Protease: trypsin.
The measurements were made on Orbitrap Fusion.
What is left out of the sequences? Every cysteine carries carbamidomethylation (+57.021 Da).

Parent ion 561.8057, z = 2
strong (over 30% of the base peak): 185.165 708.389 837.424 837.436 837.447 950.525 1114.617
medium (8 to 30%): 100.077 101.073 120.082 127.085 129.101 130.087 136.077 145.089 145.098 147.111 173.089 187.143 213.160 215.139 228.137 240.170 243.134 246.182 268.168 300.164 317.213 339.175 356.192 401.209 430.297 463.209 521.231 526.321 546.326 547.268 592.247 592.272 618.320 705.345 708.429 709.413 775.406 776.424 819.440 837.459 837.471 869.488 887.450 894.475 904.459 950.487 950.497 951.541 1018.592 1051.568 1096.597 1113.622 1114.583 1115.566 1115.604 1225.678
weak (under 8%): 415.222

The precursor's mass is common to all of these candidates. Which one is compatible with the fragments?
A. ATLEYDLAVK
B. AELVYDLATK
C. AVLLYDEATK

A, which is ATLEYDLAVK. Count of matched b and y ions: 10 for A, 2 for B and 2 for C.

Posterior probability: 0.99
Peak annotations: y1-H2O = 129.101; y1-NH3 = 130.087; immonium Y = 136.077; a2 = 145.098; y1 = 147.111; b2 = 173.089; y2 = 246.182; b3-H2O = 268.168; y3 = 317.213; b4 = 415.222; y4 = 430.297; y6 = 708.389; y7-H2O = 819.440; y7 = 837.436; y8 = 950.525; y9 = 1051.568